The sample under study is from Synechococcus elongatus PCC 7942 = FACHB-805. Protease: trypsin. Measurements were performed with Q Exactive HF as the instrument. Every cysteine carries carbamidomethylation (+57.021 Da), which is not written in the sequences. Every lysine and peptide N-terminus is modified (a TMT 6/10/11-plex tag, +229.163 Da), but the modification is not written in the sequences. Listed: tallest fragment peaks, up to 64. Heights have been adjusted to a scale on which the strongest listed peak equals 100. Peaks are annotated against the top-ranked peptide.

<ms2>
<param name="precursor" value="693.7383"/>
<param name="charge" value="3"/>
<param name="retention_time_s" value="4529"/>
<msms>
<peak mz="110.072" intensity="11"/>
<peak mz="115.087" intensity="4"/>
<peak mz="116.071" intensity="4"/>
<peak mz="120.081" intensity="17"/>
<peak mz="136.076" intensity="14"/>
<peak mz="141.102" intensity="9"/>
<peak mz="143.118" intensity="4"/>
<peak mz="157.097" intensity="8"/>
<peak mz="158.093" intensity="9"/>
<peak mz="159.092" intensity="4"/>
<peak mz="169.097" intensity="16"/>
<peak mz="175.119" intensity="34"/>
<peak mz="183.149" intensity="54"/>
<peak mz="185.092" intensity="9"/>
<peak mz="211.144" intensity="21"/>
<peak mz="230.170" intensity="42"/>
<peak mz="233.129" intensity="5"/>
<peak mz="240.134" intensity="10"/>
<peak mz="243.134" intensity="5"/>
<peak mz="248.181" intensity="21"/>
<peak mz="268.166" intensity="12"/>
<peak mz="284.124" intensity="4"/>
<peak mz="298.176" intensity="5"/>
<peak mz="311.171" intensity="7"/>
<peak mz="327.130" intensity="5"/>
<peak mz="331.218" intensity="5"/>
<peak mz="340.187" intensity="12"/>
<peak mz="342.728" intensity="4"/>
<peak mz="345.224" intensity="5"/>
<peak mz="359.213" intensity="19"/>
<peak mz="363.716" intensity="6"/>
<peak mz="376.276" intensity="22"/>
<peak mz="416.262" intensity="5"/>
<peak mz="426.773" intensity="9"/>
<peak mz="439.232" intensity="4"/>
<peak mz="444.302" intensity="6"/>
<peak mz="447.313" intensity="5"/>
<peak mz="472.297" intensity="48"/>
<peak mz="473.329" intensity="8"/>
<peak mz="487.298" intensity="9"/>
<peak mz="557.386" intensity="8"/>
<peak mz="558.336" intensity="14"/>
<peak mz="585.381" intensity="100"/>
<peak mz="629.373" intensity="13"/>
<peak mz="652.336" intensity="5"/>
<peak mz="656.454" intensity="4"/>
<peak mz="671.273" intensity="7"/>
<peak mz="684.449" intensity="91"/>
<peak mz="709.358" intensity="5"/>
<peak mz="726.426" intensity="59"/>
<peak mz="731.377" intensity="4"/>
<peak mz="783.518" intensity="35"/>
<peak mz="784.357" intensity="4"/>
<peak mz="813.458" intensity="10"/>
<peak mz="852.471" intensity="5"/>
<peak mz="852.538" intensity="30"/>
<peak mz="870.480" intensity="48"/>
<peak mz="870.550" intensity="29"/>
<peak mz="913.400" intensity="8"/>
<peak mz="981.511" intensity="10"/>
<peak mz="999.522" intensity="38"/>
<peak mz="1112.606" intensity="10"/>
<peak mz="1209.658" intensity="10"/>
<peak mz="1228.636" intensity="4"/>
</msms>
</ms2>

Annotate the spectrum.
PA-CO internal	141.102
SP-CO internal	157.097
y1-NH3	158.093
PA internal	169.097
y1	175.119
PI-CO internal	183.149
SP internal	185.092
PI internal	211.144
tag ion	230.170
PAA internal	240.134
IE internal	243.134
SPI internal	298.176
PAAA internal	311.171
a1	331.218
PIE internal	340.187
y3	345.224
b1	359.213
y8^2	363.716
y4	416.262
PAAAAG internal	439.232
a2	444.302
b2	472.297
y5	487.298
a3	557.386
y6	558.336
b3	585.381
y7	629.373
a4	656.454
b4	684.449
y8	726.426
b5	783.518
y9	813.458
y10-H2O	852.471
b6-H2O	852.538
y10	870.480
b6	870.550
y11-H2O	981.511
y11	999.522
y12	1112.606
y13	1209.658

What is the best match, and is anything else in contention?
- ELIVVSPIEGSPAAAAGIR (very high)